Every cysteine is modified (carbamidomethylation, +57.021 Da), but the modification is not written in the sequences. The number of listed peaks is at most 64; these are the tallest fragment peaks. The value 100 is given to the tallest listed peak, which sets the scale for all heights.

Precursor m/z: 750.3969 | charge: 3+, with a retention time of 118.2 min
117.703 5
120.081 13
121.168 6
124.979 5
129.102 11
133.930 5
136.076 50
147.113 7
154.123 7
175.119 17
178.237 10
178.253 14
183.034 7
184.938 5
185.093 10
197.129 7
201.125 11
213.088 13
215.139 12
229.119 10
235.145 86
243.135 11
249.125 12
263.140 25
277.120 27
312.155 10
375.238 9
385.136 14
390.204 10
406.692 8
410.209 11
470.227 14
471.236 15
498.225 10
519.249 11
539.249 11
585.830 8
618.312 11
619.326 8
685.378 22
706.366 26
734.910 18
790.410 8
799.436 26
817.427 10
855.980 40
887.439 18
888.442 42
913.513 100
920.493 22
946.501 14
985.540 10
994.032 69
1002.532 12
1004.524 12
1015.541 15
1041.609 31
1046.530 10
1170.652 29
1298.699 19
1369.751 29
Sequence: YVFEIEVAQEKPVNLDTVR
Conf.: confident, 99%
PTMs: none
Formula: C102H161N25O32
Error: -2.3 ppm
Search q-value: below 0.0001
Measured neutral mass: 2248.169 Da
Matched peaks: y1 at 175.119; y3 at 375.238; y8 at 913.513; y9 at 1041.609; y10 at 1170.652; y10++ at 585.830; y11 at 1298.699; y12 at 1369.751; y12++ at 685.378; y13++ at 734.910; y14++ at 799.436; y15++ at 855.980; y16++ at 920.493; y17++ at 994.032; b2 at 263.140; b3 at 410.209; b4 at 539.249; a2 at 235.145; int(PV) at 197.129; int(TV) at 201.125; int(EI-CO) at 215.139; int(EV) at 229.119; int(EI) at 243.135; int(FE-CO) at 249.125; int(FE) at 277.120; int(FEI) at 390.204; int(FEIE) at 519.249; Imm-F at 120.081; Imm-Y at 136.076

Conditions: The analysed material came from Caenorhabditis elegans. Digested with trypsin. Recorded with HCD fragmentation (instrument: Orbitrap Fusion Lumos).